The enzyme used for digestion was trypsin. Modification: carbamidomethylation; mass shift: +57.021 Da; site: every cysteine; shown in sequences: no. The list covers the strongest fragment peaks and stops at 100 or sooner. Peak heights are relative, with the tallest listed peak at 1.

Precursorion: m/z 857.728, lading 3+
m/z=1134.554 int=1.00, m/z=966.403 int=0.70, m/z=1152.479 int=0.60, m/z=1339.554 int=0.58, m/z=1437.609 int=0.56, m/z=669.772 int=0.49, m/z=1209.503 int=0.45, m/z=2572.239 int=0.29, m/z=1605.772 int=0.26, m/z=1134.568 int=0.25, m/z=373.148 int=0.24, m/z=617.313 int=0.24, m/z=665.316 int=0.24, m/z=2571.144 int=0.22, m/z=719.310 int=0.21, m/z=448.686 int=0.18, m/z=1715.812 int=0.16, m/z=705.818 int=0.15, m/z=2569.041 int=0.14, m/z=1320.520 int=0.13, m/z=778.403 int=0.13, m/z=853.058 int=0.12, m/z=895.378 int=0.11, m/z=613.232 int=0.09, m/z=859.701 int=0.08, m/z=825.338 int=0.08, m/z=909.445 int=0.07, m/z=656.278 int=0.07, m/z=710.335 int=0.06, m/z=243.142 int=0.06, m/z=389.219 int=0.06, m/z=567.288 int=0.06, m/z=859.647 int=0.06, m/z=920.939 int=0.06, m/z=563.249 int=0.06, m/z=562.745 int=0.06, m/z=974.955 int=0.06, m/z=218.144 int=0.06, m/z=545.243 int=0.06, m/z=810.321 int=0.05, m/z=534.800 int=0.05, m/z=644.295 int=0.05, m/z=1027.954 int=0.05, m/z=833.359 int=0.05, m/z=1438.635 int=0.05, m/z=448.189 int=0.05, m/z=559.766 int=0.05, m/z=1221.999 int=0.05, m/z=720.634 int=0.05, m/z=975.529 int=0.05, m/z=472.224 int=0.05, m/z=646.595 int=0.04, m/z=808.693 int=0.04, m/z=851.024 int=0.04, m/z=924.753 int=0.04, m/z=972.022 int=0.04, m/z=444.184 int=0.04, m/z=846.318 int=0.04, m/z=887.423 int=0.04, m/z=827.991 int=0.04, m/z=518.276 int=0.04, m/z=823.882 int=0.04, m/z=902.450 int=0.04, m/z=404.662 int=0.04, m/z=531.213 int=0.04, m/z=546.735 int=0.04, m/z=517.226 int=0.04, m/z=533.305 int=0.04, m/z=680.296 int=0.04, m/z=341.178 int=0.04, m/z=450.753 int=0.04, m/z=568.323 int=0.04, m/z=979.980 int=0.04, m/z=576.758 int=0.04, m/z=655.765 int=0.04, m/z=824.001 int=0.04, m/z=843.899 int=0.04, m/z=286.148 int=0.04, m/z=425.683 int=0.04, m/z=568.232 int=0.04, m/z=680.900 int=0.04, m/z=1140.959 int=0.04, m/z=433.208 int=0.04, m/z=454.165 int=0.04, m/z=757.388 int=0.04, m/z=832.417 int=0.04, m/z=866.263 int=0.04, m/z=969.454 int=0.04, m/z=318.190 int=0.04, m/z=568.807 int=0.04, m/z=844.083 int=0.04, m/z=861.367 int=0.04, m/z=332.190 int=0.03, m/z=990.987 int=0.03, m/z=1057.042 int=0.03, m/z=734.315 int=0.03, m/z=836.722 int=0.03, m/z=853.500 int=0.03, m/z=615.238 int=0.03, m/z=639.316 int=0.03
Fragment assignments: 332.19 -> y3 +NAK | 389.22 -> y4 +G | 665.32 -> y6 +FE | 778.40 -> y7 +L | 909.45 -> y8 +M | 1134.57 -> y10 +PQ | 617.31 -> y11^2 +V | 710.34 -> y13^2 +GE | 1605.77 -> y14 +W | 979.98 -> y18^2 | 613.23 -> b5 | 895.38 -> b8 +PNA | 448.19 -> b8^2 | 966.40 -> b9 +A | 1152.48 -> b10 +W | 576.76 -> b10^2 | 1209.50 -> b11 +G | 669.77 -> b12^2 +E | 1437.61 -> b13 +V | 719.31 -> b13^2 | 568.23 -> b10-NH3^2 | 1320.52 -> b12-H2O | 2571.14 -> precursor | 373.15 -> internal WGE | 444.18 -> internal AWGE
Best hit: HSLCDPNAAWGEVPQMLFEGNAK [99%]
Explained intensity: 49%
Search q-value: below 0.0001